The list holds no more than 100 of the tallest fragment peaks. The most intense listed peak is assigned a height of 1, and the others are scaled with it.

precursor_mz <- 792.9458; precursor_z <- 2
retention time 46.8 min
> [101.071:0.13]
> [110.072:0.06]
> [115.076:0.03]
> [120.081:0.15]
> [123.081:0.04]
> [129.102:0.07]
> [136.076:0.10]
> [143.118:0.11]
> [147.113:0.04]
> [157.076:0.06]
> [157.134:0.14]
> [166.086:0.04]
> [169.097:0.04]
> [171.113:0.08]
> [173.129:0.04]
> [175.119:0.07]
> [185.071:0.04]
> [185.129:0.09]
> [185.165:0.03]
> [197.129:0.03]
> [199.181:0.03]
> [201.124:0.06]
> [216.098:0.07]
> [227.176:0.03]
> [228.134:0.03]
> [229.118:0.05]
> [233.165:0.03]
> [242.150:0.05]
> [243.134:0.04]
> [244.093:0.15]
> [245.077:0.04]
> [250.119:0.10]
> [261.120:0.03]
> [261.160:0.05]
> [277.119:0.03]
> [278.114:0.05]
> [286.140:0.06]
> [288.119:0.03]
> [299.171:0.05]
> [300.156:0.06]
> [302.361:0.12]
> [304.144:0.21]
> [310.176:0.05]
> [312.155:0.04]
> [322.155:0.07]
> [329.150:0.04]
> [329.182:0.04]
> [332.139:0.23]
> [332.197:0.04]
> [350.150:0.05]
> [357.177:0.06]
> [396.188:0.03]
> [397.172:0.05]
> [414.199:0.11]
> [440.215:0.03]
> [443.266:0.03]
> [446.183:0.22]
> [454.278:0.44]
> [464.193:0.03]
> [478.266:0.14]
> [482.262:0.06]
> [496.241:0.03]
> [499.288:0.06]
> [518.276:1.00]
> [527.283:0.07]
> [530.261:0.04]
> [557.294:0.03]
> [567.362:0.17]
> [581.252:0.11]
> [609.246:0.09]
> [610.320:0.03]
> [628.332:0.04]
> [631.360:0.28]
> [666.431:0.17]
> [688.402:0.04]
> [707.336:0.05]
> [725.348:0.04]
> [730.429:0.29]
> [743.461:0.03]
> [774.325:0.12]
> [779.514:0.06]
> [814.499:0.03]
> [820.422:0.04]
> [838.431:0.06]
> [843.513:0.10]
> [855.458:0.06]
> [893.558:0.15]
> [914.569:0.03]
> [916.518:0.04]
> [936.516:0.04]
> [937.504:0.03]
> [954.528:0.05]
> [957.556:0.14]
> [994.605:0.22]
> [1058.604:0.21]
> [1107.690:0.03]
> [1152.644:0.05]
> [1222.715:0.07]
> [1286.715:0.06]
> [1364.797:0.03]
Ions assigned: 175.119: y1; 322.155: y2; 518.276: y4; 631.360: y5; 730.429: y6; 843.513: y7; 957.556: y8; 1058.604: y9; 1286.715: y11; 171.113: b2; 299.171: b3; 414.199: b4; 527.283: b5; 628.332: b6; 855.458: b8; 954.528: b9; 304.144: y2-H2O; 454.278: y4-CH4SO; 567.362: y5-CH4SO; 666.431: y6-CH4SO; 779.514: y7-CH4SO; 893.558: y8-CH4SO; 994.605: y9-CH4SO; 1107.690: y10-CH4SO; 1222.715: y11-CH4SO; 396.188: b4-H2O; 397.172: b4-NH3; 610.320: b6-H2O; 725.348: b7-NH3; 838.431: b8-NH3; 936.516: b9-H2O; 937.504: b9-NH3; 143.118: a2; 499.288: a5; 329.182: internal LTN; 357.177: internal LQD; 101.071: Q immonium
Proposed peptide: GLQDLTNLVIPVM[+15.9949]R
ID confidence: 99%
Other contenders: none
Mass error: +4.1 ppm; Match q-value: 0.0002; Specificity: one end was not made by the enzyme; Order not fixed by the main ion series: G1-L2, P11-V12

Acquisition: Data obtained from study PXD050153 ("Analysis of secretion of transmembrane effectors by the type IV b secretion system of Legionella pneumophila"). Taxonomy: Legionella pneumophila. Digestion of the proteins employed trypsin. Run on Q Exactive, fragmented with HCD.